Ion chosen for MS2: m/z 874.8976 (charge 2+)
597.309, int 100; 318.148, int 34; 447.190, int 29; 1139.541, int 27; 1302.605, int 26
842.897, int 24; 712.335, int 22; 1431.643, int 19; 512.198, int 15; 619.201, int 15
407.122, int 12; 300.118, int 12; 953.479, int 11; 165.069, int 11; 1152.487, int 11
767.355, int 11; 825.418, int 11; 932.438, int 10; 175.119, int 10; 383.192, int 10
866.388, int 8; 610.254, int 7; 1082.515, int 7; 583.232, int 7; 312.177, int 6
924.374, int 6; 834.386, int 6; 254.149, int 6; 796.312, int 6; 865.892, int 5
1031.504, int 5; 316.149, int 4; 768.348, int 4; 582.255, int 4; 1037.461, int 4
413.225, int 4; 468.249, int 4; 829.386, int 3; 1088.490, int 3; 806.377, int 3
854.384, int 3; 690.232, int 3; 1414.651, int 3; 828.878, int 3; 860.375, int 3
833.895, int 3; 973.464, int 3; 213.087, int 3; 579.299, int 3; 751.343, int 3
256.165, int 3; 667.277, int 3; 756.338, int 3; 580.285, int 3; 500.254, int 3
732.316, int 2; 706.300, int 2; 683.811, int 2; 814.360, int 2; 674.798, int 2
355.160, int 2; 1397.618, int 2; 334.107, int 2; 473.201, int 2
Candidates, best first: {"(+42.01)-M(+15.99)KEYGEQIDPSTHR": 0.99}
Calculated monoisotopic mass: 1747.7835 Da
Precursor mass error: -1.7 ppm
Intensity explained: 74%
Bonds covered: 12 of 13
From protein: Protein canopy homolog 2 (CNPY2, Q9Y2B0)
Residues: 89-102
Species: Homo sapiens
Neutral mass: 1747.781 Da
Fragment ions:
y5 597.31
b2 318.15
b3 447.19
y10 1139.54
y11 1302.61
p-CH4SO(2+) 842.90
y6 712.34
y12 1431.64
int DPS 300.12
y8 953.48
b9 1152.49
y7 825.42
y1 175.12
b3-CH4SO 383.19
p-NH3(2+) 866.39
b4 610.25
y9 1082.52
y2 312.18
b7 924.37
b2-CH4SO 254.15
b6 796.31
p-H2O(2+) 865.89
a4 582.26
b8 1037.46
y3 413.23
b9-CH4SO 1088.49
b7-CH4SO 860.38
b8-CH4SO 973.46
int DP 213.09
y5-H2O 579.30
b5 667.28
y5-NH3 580.29
y4 500.25
b6-CH4SO 732.32

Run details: The sample material stems from Homo sapiens. Sample details: run type: fraction series; strain: Jurkat; material: cell lysate; extract: ubiquitinated peptides (COFRADIC enrichment); method: Q Exactive. Protease used: trypsin. Tandem mass spectra were obtained by HCD.